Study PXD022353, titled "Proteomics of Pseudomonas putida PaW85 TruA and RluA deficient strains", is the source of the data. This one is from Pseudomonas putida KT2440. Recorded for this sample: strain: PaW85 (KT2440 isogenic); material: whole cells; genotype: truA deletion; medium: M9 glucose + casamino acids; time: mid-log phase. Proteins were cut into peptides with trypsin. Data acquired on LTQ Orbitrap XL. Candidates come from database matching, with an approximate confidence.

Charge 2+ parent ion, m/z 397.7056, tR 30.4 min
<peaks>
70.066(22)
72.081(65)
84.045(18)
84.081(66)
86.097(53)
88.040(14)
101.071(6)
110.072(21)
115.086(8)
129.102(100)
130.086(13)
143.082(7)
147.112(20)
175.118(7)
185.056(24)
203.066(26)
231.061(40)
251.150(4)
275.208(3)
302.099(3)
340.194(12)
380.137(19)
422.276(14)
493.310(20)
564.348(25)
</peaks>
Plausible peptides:
1. DDAAFKK - 99%
Molecular formula: C35H55N9O12 | Theoretical neutral mass: 793.3970 Da | Error: -0.5 ppm | Intensity explained: 58% | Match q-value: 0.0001 | Species: Pseudomonas putida | Measured neutral mass: 793.397 Da | Residues the ladder does not order: none
Annotation: 84.08 -> immonium K-NH3 | 88.04 -> a1 | 129.10 -> y1-H2O | 130.09 -> y1-NH3 | 147.11 -> y1 | 203.07 -> a2 | 231.06 -> b2 | 275.21 -> y2 | 302.10 -> b3 | 340.19 -> y6²⁺ | 422.28 -> y3 | 493.31 -> y4 | 564.35 -> y5